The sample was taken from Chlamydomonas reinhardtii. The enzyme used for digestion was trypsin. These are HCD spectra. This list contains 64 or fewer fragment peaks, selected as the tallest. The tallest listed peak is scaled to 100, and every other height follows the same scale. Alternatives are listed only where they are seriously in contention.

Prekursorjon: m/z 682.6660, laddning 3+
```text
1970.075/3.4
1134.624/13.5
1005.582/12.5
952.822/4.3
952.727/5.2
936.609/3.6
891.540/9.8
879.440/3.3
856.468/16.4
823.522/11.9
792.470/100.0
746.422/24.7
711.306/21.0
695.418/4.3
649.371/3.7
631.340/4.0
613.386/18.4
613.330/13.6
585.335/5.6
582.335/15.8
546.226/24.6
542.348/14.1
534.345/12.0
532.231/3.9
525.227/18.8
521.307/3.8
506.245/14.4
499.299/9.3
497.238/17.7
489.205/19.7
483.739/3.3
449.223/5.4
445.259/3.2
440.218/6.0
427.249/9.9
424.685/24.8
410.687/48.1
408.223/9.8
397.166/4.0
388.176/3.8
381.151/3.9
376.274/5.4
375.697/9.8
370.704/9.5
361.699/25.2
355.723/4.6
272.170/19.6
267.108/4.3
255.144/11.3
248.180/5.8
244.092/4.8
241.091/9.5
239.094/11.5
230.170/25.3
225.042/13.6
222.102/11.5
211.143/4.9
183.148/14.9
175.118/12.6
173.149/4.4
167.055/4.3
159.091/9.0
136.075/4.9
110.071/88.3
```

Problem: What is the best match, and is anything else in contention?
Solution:
1) (tmt)-S(ph)GAWHENVPIM(ox)NIPR [0.99]

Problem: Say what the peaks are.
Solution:
y1 175.118
y2 272.170
y4 499.299
y7 856.468
b1 397.166
b3 525.227
b4 711.306
b5++ 424.685
b6++ 489.205
b7++ 546.226
y2-NH3 255.144
y5-CH4SO 582.335
y6-CH4SO 695.418
y7-CH4SO 792.470
y8-CH4SO 891.540
y9-CH4SO 1005.582
y10-CH4SO 1134.624
b3-H3PO4 427.249
b4-H3PO4 613.330
b5-H3PO4++ 375.697
b6-H3PO4++ 440.218
HEN internal 381.151
imm(H) 110.071
imm(W) 159.091
whole tag 230.170